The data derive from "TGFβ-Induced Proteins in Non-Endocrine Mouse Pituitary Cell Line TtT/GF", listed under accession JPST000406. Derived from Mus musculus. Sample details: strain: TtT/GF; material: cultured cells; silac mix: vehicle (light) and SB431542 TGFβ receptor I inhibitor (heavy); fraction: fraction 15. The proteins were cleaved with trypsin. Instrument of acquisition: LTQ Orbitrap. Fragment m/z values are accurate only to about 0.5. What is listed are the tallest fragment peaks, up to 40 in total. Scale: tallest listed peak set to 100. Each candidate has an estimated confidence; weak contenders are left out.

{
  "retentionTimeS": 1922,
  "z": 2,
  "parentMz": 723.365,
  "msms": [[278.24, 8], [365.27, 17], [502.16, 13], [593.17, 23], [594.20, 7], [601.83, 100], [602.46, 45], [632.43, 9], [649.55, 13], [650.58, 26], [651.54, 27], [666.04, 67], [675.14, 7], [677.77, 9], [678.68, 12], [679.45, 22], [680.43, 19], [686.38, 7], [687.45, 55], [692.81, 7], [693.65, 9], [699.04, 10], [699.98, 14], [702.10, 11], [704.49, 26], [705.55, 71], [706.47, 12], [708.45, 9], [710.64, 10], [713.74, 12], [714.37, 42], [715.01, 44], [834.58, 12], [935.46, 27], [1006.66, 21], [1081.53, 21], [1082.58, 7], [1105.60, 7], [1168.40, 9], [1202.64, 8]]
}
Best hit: DGAPVATNAFHSPR[Label:13C(6)]
Conf.: high, 99%
Modifications: a heavy SILAC label on R14
Monoisotopic mass: 1444.7155 Da
Bonds covered: 10 of 13
Protein: GPI-anchor transamidase component PIGS (Pigs, Q6PD26)
Residues: 342-355
Taxon: Mus musculus
Measured neutral mass: 1444.715 Da
Interpreted peaks: [(278.24, "y_2"), (365.27, "y_3"), (502.16, "y_4"), (601.83, "y_11^2"), (632.43, "y_5-NH3"), (649.55, "y_5"), (666.04, "y_13^2"), (708.45, "b_8-H2O"), (714.37, "parent-H2O^2"), (834.58, "y_7"), (935.46, "y_8"), (1006.66, "y_9"), (1081.53, "b_11"), (1082.58, "b_11 M+1"), (1105.60, "y_10"), (1168.40, "b_12"), (1202.64, "y_11")]